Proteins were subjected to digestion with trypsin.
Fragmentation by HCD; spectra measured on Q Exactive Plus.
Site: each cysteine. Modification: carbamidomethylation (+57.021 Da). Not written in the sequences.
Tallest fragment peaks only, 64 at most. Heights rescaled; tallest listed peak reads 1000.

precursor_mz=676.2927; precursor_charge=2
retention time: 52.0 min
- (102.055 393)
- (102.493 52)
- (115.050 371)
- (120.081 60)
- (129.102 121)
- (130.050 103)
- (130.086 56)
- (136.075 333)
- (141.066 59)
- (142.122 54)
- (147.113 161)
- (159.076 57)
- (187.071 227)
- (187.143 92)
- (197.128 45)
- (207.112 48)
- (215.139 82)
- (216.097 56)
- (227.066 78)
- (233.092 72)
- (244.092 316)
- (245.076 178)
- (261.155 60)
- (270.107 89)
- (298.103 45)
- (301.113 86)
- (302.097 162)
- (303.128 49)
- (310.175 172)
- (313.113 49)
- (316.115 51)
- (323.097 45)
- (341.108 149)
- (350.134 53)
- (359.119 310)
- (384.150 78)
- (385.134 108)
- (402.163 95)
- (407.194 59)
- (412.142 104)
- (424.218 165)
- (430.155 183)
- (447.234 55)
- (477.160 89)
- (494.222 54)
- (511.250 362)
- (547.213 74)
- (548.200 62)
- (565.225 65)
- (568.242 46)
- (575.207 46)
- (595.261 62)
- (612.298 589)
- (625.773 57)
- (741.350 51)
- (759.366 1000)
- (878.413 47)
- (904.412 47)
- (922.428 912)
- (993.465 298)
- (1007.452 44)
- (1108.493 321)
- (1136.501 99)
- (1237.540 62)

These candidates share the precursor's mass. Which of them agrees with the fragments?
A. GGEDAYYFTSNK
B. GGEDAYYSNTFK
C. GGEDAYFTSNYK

C - GGEDAYFTSNYK.

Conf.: 99%
Labelled peaks:
102.06,immonium E
115.05,b2
120.08,immonium F
129.10,y1-H2O
130.09,y1-NH3
136.08,immonium Y
147.11,y1
159.08,internal GE-CO
187.07,internal GE
216.10,a3
227.07,internal ED-H2O
244.09,b3
245.08,internal ED
298.10,internal EDA-H2O
302.10,internal GED
303.13,internal TSN
310.18,y2
316.12,internal EDA
341.11,b4-H2O
350.13,internal DAY
359.12,b4
402.16,a5
407.19,y3-NH3
412.14,b5-H2O
424.22,y3
430.16,b5
494.22,y4-NH3
511.25,y4
575.21,b6-H2O
612.30,y5
741.35,y6-H2O
759.37,y6
904.41,y7-H2O
922.43,y7
993.47,y8
1108.49,y9
1237.54,y10